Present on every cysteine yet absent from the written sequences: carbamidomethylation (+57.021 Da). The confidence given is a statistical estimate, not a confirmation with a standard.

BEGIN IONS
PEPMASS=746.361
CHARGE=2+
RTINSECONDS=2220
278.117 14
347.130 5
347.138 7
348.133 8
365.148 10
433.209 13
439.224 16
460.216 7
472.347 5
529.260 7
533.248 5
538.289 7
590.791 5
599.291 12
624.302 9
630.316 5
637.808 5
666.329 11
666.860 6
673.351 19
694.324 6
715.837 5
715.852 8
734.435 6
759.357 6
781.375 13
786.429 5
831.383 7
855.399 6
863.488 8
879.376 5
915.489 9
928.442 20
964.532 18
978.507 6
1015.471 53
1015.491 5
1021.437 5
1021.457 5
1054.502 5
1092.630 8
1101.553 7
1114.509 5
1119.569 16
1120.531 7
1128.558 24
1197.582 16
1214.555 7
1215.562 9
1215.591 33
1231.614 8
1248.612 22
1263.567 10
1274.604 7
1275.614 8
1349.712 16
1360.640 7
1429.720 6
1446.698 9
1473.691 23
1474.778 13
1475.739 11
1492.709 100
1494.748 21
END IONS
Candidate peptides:
#1 GWEGFEIGPKEDK	probable, 90%
Mods: none; Monoisotopic mass: 1490.7042 Da; Bond coverage: 6 of 12; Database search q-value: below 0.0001; Measured neutral mass: 1490.707 Da
What each peak is: 673.351 [y6]; 786.429 [y7]; 915.489 [y8]; 1101.553 [b10]; 1119.569 [y10]; 1248.612 [y11]
Another precursor seems to contribute: YNSLSFNEVYEK (2+, m/z 746.85): 365.148 [b3]; 538.289 [y4]; 781.375 [y6]; 928.442 [y7]; 1015.471 [y8]; 1128.558 [y9]; 1215.591 [y10]

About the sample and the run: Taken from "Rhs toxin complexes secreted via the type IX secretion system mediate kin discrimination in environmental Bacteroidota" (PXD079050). This one is from Chryseobacterium nematophagum. The sample: material: culture supernatant (secreted proteins); time: overnight culture; extract: TCA precipitation. Protease for the digest: trypsin. Instrument of acquisition: timsTOF HT.